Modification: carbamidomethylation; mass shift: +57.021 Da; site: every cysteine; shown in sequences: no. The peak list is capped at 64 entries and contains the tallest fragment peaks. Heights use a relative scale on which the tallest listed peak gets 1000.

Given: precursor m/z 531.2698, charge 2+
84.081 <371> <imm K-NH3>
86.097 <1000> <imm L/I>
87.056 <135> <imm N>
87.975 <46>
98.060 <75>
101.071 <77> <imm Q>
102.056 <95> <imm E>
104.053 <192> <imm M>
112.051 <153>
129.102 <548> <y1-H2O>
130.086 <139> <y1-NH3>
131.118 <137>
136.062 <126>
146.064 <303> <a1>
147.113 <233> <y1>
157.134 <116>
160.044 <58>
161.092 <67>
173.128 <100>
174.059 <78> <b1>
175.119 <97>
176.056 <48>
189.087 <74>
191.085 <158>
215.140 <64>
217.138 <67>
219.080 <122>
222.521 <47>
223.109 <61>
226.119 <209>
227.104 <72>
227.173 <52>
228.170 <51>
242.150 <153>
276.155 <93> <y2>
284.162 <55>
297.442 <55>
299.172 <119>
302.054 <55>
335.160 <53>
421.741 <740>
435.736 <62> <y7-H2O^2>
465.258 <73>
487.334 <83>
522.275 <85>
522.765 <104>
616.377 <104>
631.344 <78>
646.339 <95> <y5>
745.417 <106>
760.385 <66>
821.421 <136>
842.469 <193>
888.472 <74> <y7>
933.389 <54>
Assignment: (+42.01)-MNKEQLEK (0.95)
PTMs: acetylation on the N-terminus | Molecular formula: C44H76N12O16S | Calculated monoisotopic mass: 1060.5223 Da | Share of listed intensity explained: 45% | Cleavages seen: 4 of 7 | Protein match: Fructose-bisphosphate aldolase class 1 (fda, P67472) | Organism: Staphylococcus aureus | Order not shown by the fragments: N2-K3, E4-L6

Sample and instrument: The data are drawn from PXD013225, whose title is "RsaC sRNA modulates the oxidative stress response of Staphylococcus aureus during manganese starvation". Source species: Staphylococcus aureus. The study examines how the atypical small RNA RsaC of Staphylococcus aureus controls the oxidative stress response, manganese import and nutritional immunity. Label-free proteomics compared cytoplasmic proteins of tested strains grown for 6 h in BHI or in manganese-depleted (chelex-treated) BHI with or without added MnCl2. Experimental condition: material: cytoplasmic proteins; method: label-free nanoLC-MS/MS. The protein sample was treated with trypsin for digestion.